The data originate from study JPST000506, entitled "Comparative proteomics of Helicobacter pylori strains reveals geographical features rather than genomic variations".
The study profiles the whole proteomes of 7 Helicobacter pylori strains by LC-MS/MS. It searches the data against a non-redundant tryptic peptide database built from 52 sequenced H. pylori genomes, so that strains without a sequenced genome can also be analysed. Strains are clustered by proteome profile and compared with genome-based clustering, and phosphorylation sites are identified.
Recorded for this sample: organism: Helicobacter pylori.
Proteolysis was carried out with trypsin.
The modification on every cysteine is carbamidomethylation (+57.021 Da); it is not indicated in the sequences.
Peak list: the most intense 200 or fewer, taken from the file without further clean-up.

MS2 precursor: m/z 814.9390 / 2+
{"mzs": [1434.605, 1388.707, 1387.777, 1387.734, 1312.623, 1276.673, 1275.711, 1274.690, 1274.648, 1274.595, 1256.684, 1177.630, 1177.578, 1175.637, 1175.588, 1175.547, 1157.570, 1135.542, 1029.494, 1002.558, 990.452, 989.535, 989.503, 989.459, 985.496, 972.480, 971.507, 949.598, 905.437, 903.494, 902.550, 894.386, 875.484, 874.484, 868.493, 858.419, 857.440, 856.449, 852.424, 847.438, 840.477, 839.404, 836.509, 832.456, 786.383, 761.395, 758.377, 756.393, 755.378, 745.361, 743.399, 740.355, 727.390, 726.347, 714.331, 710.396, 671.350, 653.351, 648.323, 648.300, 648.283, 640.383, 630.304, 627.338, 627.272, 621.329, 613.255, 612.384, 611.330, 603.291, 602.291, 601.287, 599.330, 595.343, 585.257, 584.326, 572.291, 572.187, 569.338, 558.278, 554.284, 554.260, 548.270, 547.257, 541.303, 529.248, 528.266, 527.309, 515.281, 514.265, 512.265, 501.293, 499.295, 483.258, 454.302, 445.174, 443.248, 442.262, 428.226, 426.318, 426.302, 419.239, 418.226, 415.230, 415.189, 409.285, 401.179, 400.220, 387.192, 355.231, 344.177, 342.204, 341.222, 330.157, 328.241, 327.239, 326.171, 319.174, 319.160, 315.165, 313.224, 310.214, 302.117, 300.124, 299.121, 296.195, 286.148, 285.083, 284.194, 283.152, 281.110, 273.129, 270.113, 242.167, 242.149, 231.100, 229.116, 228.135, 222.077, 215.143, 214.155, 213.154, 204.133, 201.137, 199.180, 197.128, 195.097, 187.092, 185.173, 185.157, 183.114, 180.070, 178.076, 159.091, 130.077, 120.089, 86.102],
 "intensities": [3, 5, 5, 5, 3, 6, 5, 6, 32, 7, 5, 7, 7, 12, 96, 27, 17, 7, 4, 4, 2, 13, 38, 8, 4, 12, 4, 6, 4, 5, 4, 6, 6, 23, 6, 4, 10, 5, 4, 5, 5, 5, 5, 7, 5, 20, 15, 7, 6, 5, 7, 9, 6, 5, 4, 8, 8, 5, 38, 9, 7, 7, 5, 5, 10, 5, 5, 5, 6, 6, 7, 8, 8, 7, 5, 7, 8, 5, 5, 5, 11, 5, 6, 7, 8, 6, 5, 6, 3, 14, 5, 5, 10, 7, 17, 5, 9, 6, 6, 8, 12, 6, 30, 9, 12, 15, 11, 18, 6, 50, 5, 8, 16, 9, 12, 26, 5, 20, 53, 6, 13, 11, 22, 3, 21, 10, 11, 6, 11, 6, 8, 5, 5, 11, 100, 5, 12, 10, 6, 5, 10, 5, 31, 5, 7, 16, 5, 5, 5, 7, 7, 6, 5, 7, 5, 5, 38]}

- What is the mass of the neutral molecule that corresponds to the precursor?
  1627.863 Da, obtained as 2 × (m/z − 1.00728).

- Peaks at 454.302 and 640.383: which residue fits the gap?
  Between the peaks lies a gap of 186.081, matching tryptophan (W), for which the residue mass is 186.079.

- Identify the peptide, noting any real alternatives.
  AGILVWDLITEVN(+0.98)GK
Reliability: almost certain, 99%
Other possibilities: n/a

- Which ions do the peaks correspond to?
  b3 at 242.15, y10 at 1175.59, y3 at 319.16, b4 at 355.23, y6 at 648.32, y9 at 989.50, y11 at 1274.65, y2 at 204.13, y4 at 418.23, a4 at 327.24, y8 at 874.48, y7 at 761.40, y4-H2O at 400.22, y10-H2O at 1157.57, b5 at 454.30, internal-LVWD at 514.27, y9-NH3 at 972.48, a5 at 426.30, internal-DL at 229.12, a4 13C at 328.24, internal-GIL at 284.19, internal-VWD at 401.18, y8-NH3 at 857.44, a3 at 214.16, internal-DLIT at 443.25, b6 at 640.38, imm. W at 159.09, y7-H2O at 743.40, y8 13C at 875.48, b8 at 868.49, y12 at 1387.73, a6 at 612.38, y6-H2O at 630.30, y9-H2O at 971.51

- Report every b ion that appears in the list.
  b3, b4, b5, b6 and b8.